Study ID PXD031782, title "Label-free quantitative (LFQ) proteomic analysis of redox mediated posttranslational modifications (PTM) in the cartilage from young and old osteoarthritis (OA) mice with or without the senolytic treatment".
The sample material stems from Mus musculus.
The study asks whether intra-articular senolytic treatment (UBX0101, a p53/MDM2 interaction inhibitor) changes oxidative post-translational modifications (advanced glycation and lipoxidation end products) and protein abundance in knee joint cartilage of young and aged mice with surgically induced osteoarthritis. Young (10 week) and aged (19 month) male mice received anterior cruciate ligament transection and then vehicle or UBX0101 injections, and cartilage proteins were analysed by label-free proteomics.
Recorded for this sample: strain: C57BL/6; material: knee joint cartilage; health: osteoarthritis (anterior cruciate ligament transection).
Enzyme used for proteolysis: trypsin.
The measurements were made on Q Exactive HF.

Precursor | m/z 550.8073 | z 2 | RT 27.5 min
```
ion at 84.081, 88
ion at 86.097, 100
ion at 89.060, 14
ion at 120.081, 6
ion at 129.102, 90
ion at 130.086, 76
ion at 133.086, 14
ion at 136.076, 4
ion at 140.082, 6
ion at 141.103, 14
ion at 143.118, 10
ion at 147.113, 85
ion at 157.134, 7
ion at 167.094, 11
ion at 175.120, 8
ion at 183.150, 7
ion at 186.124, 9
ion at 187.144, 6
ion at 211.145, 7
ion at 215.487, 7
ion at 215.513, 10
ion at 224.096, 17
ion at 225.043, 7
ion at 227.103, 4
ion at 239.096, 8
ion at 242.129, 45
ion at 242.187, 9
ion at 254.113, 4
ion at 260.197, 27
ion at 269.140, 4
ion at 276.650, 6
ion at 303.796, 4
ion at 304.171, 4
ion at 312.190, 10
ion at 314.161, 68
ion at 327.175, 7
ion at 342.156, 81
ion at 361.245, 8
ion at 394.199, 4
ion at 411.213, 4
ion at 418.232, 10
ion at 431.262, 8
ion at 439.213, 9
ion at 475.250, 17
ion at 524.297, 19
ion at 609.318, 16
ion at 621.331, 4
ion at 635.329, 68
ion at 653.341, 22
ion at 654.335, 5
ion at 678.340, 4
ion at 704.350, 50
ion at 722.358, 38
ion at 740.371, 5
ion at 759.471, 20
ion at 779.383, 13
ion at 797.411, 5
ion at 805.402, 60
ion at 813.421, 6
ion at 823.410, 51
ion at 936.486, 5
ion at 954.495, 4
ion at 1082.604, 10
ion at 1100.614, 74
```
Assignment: H(+57.02)FPLTSTLK
Conf.: uncertain
Alternatives: (+57.02)-HFPLTSTLK, outside chance
Positional isomers that this scan does not fully resolve.
Precursor neutral mass: 1099.600 Da
Annotated peaks for the first candidate: 84.081 = Imm-K-NH3 | 86.097 = Imm-L/I | 120.081 = Imm-F | 129.102 = y1-H2O+ | 130.086 = y1-NH3+ | 147.113 = y1+ | 167.094 = a1+ | 183.150 = int. PL-CO | 211.145 = int. PL | 242.187 = y2-H2O+ | 260.197 = y2+ | 276.650 = b4++ | 312.190 = int. PLT | 314.161 = a2+ | 327.175 = b5++ | 342.156 = b2+ | 361.245 = y3+ | 411.213 = a3+ | 439.213 = b3+ | 635.329 = b5-H2O+ | 653.341 = b5+ | 722.358 = b6-H2O+ | 740.371 = b6+ | 823.410 = b7-H2O+ | 1100.614 = parent+